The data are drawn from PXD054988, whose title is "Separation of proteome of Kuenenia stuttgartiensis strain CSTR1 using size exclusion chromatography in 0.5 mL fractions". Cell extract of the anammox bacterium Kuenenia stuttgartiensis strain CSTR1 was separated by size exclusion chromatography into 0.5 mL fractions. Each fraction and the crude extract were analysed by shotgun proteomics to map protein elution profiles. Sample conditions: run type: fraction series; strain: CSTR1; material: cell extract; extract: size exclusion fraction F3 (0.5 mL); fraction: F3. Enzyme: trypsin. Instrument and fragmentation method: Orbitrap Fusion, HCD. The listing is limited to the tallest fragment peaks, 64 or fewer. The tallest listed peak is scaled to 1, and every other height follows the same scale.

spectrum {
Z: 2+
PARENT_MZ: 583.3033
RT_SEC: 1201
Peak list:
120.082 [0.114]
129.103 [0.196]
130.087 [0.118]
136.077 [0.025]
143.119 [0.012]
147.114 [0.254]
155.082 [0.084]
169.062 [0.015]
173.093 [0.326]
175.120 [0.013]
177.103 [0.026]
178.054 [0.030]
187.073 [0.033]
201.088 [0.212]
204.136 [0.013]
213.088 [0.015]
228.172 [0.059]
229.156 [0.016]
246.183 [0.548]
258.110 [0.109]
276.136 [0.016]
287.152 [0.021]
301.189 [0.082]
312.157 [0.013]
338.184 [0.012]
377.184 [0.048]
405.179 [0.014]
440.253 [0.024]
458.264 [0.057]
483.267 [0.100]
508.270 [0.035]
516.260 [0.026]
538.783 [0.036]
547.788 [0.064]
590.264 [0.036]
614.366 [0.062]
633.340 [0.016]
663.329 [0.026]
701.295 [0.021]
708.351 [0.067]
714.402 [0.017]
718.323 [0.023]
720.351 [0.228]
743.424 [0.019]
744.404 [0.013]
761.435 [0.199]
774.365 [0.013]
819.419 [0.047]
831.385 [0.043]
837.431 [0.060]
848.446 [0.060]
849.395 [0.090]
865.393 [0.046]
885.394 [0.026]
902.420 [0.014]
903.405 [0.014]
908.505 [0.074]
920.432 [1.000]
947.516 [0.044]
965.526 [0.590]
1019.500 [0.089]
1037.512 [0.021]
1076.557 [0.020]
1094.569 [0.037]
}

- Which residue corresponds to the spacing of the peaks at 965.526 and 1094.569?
  Gap: 129.043 | Match: glutamate (E) | Residue mass: 129.043

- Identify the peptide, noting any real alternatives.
  AEGFFRPDVK
How sure: high, 99%

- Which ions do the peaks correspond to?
  147.114 = y(1); 246.183 = y(2); 458.264 = y(4); 614.366 = y(5); 761.435 = y(6); 908.505 = y(7); 965.526 = y(8); 483.267 = y(8)++; 1094.569 = y(9); 547.788 = y(9)++; 201.088 = b(2); 258.110 = b(3); 405.179 = b(4); 708.351 = b(6); 920.432 = b(8); 1019.500 = b(9); 129.103 = y(1)-H2O; 130.087 = y(1)-NH3; 228.172 = y(2)-H2O; 229.156 = y(2)-NH3; 440.253 = y(4)-H2O; 743.424 = y(6)-H2O; 744.404 = y(6)-NH3; 947.516 = y(8)-H2O; 1076.557 = y(9)-H2O; 538.783 = y(9)-H2O++; 902.420 = b(8)-H2O; 903.405 = b(8)-NH3; 173.093 = a(2); 377.184 = a(4); 169.062 = internal EG-H2O; 187.073 = internal EG; 213.088 = internal PD; 312.157 = internal PDV; 508.270 = internal GFFR; 516.260 = internal FRPD; 120.082 = Imm-F

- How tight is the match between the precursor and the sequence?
  From the calculated m/z, 583.3037, an error of -0.6 ppm follows.

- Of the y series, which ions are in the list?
  y1, y2, y4, y5, y6, y7, y8 and y9.

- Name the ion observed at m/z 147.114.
  The peak at m/z 147.114 comes from y(1), that is, the last residue (K), charge 1+.